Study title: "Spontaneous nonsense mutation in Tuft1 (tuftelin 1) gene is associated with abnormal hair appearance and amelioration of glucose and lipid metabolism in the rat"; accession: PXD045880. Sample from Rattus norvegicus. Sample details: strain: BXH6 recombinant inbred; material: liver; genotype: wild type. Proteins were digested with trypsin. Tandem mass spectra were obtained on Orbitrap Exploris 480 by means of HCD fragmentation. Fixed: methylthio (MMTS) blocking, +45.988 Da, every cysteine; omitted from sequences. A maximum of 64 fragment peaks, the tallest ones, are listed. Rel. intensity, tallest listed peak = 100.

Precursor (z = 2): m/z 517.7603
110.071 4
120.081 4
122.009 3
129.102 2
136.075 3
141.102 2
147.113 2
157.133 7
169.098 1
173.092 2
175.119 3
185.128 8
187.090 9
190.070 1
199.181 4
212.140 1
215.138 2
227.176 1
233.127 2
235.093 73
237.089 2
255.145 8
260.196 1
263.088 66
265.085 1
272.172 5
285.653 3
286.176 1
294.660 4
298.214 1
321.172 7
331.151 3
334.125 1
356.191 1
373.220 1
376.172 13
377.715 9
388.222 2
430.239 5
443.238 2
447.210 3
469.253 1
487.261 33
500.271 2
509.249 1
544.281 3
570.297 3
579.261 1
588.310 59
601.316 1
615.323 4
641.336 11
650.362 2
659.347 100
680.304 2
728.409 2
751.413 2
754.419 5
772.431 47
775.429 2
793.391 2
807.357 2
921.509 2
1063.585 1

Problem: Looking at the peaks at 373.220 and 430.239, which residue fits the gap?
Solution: The observed gap, 57.019, agrees with the residue mass of glycine (G), 57.021.

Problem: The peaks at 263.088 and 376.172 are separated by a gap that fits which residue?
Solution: The step is 113.084; leucine or isoleucine (L/I) has residue mass 113.084 and matches it.

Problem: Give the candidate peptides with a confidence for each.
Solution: CLIATGGTPR, near certain, 99%

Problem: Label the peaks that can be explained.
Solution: 122.009 (a1), 157.133 (int(IA-CO)), 173.092 (int(AT)), 175.119 (y1), 185.128 (int(IA)), 199.181 (int(LI-CO)), 227.176 (int(LI)), 235.093 (a2), 255.145 (y2-NH3), 263.088 (b2), 272.172 (y2), 285.653 (y6-H2O++), 286.176 (int(IAT)), 294.660 (y6++), 298.214 (int(LIA)), 321.172 (y7-H2O++), 356.191 (y3-NH3), 373.220 (y3), 376.172 (b3), 377.715 (y8-H2O++), 430.239 (y4), 447.210 (b4), 469.253 (y5-H2O), 487.261 (y5), 509.249 (p-NH3++), 570.297 (y6-H2O), 588.310 (y6), 641.336 (y7-H2O), 659.347 (y7), 754.419 (y8-H2O), 772.431 (y8)
Likely interfering peptide: APSMVAAAVTYSKPR [z=3] - 169.098 (b2), 650.362 (y5), 751.413 (y6), 921.509 (y8), 1063.585 (y10)